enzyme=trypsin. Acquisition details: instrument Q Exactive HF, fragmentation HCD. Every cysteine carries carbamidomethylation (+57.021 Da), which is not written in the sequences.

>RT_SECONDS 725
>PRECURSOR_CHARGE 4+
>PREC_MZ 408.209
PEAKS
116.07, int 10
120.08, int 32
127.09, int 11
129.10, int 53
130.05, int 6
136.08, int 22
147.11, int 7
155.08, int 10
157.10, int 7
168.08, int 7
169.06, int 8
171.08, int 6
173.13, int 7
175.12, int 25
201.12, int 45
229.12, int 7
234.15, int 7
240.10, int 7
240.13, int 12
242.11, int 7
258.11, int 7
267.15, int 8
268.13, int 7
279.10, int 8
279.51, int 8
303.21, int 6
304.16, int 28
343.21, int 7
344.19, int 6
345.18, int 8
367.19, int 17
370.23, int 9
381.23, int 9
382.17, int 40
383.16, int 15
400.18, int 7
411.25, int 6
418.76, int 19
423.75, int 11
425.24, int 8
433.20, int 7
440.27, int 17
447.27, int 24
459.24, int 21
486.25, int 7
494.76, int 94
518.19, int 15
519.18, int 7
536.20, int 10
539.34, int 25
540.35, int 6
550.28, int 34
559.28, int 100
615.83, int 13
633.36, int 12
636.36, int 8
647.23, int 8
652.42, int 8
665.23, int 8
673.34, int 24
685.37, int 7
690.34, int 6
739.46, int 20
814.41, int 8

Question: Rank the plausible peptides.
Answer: QGVDIEAARKEEER
Est. probability: 99%

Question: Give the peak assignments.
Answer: 559.28 [y9++] | 494.76 [y8++] | 129.10 [GV-CO internal] | 201.12 [DI-CO internal] | 382.17 [b4-H2O+] | 550.28 [y9-H2O++] | 304.16 [y2+] | 175.12 [y1+] | 673.34 [y11++] | 459.24 [y7++] | 383.16 [b4-NH3+] | 615.83 [y10++] | 267.15 [b3-H2O+] | 169.06 [b2-NH3+] | 400.18 [b4+] | 433.20 [y3+] | 268.13 [b3-NH3+] | 157.10 [GV internal] | 486.25 [y8-NH3++] | 168.08 [b2-H2O+] | 229.12 [DI internal] | 690.34 [y5+]

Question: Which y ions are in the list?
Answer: y1, y2, y3, y5, y7, y8, y9, y10 and y11.

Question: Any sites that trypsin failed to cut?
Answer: 2 missed: after R9 and K10.

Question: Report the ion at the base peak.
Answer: What appears at m/z 559.28 is y9++, namely the last 9 residues (EAARKEEER), charge 2+.